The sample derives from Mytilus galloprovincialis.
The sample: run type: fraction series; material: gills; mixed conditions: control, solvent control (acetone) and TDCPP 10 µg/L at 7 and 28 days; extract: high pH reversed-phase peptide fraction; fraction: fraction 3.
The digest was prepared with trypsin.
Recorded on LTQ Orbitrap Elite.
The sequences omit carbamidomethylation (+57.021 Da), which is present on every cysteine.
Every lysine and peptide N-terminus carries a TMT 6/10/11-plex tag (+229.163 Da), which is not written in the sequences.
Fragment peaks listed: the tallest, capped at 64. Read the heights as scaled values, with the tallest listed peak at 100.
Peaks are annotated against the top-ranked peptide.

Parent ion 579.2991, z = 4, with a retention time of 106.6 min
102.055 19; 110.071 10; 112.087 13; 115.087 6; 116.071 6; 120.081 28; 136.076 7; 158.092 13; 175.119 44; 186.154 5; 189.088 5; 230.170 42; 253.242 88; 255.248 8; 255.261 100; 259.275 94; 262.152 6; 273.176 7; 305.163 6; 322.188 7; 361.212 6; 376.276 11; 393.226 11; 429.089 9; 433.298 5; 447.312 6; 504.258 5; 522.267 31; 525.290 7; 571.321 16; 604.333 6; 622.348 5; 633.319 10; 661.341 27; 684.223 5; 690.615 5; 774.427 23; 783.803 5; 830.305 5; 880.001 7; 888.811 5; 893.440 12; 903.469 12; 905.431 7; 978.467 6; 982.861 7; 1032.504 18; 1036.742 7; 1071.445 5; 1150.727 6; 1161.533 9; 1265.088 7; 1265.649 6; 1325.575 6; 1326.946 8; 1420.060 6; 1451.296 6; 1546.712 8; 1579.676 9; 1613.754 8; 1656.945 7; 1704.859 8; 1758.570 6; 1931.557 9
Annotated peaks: {"y1": 175.119, "cleaved tag": 230.170, "y4": 522.267, "F immonium": 120.081, "y5-NH3": 661.341, "y6-NH3": 774.427, "E immonium": 102.055, "y8-NH3": 1032.504, "y1-NH3": 158.092, "R-NH3 immonium": 112.087, "y7-NH3": 903.469, "y3": 393.226, "y13-NH3": 1579.676, "y2": 322.188, "b5^2+": 525.290, "b7": 1265.649, "b1": 361.212, "y2-NH3": 305.163, "y4-H2O": 504.258}
Leading candidate: MKDTDSEEELREAFR - 0.50; or MKDTDSEEEIREAFR - 0.50
The sequence fits with Ile and with Leu.
Neutral mass: 2313.167 Da